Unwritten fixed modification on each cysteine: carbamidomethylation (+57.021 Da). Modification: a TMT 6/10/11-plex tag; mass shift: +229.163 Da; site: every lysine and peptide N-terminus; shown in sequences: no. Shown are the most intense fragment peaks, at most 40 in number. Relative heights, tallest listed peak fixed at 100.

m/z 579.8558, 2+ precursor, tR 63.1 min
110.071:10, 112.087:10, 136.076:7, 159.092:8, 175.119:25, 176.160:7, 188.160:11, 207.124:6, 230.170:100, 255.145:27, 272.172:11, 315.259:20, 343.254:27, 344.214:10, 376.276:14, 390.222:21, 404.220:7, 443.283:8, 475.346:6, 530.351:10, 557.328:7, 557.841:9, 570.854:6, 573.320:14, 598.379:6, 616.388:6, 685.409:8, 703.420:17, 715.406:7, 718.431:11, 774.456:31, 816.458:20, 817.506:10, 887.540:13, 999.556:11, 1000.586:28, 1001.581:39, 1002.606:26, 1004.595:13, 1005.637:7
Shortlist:
* LTTSAALPR	99%
Error: -0.1 ppm; Bond coverage: 6 of 8; Taxon: Synechococcus elongatus; Residues the ladder does not order: T3-A5
Ion assignments: 112.09: imm(R-NH3); 175.12: y1; 230.17: tag ion; 255.15: y2-NH3; 272.17: y2; 315.26: a1; 343.25: b1; 570.85: prec-H2O 2+; 685.41: b5-H2O; 703.42: b5; 715.41: y7; 774.46: b6; 816.46: y8; 887.54: b7

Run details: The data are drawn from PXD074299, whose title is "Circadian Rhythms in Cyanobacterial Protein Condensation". The sample analysed here came from Synechococcus elongatus PCC 7942 = FACHB-805. The sample: strain: PCC 7942; time: dusk; extract: insoluble pellet fraction. The protease used was trypsin. Measured on Orbitrap Fusion Lumos (HCD).